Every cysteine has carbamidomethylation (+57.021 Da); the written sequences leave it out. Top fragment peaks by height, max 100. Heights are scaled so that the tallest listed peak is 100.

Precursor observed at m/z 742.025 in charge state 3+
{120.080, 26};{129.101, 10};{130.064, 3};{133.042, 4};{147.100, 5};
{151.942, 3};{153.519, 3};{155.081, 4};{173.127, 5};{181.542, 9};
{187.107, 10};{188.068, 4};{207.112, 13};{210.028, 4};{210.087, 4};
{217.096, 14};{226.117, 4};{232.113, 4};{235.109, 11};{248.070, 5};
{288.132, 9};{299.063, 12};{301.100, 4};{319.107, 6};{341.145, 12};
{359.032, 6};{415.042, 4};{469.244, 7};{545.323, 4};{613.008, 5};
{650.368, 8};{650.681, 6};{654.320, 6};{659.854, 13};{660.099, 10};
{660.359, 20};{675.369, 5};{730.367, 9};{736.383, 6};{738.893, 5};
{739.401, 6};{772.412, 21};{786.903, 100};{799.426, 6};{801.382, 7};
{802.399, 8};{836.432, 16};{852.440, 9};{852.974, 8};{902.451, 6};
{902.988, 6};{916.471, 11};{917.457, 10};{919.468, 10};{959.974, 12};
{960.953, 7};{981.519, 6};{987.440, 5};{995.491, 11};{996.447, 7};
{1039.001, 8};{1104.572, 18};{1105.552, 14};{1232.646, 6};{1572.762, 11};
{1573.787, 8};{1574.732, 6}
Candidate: FSASCVPGADKGQFPNLCRL
Posterior probability: 0.99
Other contenders: nothing close
Modifications: only the fixed ones
Cleavages seen: 10 of 19
Source protein: Lactotransferrin (LTF, P02788)
Protein positions: 172-191
Stretches of unproven order: S4-C5, P7-D10, G12-Q13, N16-L20
Peak assignments: immonium F at 120.080, immonium C(cam) at 133.042, int PG at 155.081, a_2 at 207.112, b_2-18 at 217.096, int PGA at 226.117, b_2 at 235.109, int SC at 248.070, b_3-18 at 288.132, int ASC-18 at 301.100, int ASC at 319.107, int PGAD at 341.145, int PGADK at 469.244, y_5 at 675.369, y_6 at 772.412, y_14^2+ at 786.903, y_15^2+ at 836.432, y_7-17 at 902.451, y_7 at 919.468, y_17^2+ at 959.974, y_18^2+ at 995.491, y_19^2+ at 1039.001, y_9 at 1104.572, y_10 at 1232.646

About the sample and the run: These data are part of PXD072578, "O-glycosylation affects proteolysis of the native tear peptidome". The analysed material came from Homo sapiens. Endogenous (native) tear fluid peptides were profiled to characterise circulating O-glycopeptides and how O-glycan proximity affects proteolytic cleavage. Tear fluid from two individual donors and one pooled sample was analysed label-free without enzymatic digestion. Conditions of this sample: material: tear fluid; extract: endogenous peptides (10 kDa filtrate). There was no protease digestion in this experiment. Spectra were recorded on Orbitrap Eclipse using HCD fragmentation.